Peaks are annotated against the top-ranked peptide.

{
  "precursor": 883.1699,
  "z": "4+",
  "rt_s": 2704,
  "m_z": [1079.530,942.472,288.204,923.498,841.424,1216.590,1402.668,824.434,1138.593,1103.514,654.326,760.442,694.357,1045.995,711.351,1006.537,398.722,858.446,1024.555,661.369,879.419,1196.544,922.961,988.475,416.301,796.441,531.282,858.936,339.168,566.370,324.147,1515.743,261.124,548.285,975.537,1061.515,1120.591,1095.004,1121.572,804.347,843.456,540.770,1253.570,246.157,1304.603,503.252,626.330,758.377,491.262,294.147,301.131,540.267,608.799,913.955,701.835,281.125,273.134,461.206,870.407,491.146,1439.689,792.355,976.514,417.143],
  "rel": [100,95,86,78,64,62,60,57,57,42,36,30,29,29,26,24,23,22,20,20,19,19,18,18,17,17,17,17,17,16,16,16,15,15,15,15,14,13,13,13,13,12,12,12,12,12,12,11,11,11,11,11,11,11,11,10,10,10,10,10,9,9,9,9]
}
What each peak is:
288.204,y2 +LR
531.282,y4 +NE
694.357,y5 +Y
841.424,y6 +F
942.472,y7 +T
1079.530,y8 +H
540.267,y8 2+
1216.590,y9 +H
608.799,y9 2+
1402.668,y10 +W
701.835,y10 2+
1515.743,y11 +I
758.377,y11 2+
858.446,y12 2+ +K[+72.0211]
922.961,y13 2+ +E
988.475,y14 2+ +M
1045.995,y15 2+ +D
1103.514,y16 2+ +D
1196.544,y17 2+ +W
1253.570,y18 2+ +N
261.124,b2 +YP
503.252,b4 +IE
923.498,b8
1024.555,b9 +T
1138.593,b10 +N
1439.689,b12 +WD
339.168,y5-NH3 2+
1061.515,y8-H2O
913.955,y13-H2O 2+
1095.004,y16-NH3 2+
1006.537,b9-H2O
1120.591,b10-H2O
1121.572,b10-NH3
654.326,b11-NH3 2+
711.351,b12-H2O 2+
273.134,internal NW-CO
301.131,internal NW
324.147,internal WH
417.143,internal WDD
461.206,internal MEK[+72.0211]
491.146,internal DDME
540.770,y8 2+ isotope
Proposed sequence: YPIEHGIITNWDDMEK[+72.0211]IWHHTFYNELR
Match confidence: 0.75
Also possible: none in contention
Precursor neutral mass: 3528.650 Da

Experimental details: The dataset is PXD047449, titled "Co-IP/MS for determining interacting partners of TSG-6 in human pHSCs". The sample was prepared from Homo sapiens. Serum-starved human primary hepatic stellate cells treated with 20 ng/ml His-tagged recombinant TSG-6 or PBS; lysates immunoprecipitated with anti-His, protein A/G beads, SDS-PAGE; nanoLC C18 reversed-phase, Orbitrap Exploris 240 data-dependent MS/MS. Sample conditions: material: primary hepatic stellate cells; treatment: vehicle (PBS); time: 1 h; extract: anti-His tag co-immunoprecipitation. Digestion of the proteins employed trypsin. The fragments were produced by HCD.